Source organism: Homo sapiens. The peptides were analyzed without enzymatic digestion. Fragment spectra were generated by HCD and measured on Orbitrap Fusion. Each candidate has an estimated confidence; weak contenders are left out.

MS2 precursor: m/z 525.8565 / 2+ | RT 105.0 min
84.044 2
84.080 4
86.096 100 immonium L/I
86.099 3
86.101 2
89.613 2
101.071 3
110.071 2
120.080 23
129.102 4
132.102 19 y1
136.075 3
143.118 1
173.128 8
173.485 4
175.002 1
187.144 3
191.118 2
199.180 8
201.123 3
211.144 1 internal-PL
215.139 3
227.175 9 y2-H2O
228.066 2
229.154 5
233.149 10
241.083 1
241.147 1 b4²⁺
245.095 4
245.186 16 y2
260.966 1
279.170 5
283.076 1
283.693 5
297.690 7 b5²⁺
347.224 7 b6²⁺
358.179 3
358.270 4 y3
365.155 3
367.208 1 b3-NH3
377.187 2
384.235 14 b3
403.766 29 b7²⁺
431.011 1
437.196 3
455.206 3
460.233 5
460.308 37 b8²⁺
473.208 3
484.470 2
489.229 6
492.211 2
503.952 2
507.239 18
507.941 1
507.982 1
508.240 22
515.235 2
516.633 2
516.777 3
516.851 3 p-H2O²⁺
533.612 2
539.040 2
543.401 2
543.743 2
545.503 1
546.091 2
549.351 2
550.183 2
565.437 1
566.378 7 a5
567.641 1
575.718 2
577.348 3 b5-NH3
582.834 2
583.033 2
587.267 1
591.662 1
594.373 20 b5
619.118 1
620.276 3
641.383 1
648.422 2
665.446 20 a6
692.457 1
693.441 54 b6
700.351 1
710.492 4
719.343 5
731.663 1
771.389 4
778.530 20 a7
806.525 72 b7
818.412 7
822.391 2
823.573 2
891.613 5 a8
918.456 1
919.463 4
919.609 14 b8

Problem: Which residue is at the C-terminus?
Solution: Leucine or isoleucine, written L/I.

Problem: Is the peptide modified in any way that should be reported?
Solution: None to report.

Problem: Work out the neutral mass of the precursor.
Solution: 1049.698 Da, the result of (m/z minus 1.00728) times 2.

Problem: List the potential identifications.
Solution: RLNPLVLLL (prob. 99%)

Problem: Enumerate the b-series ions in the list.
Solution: b3, b4, b5, b6, b7 and b8.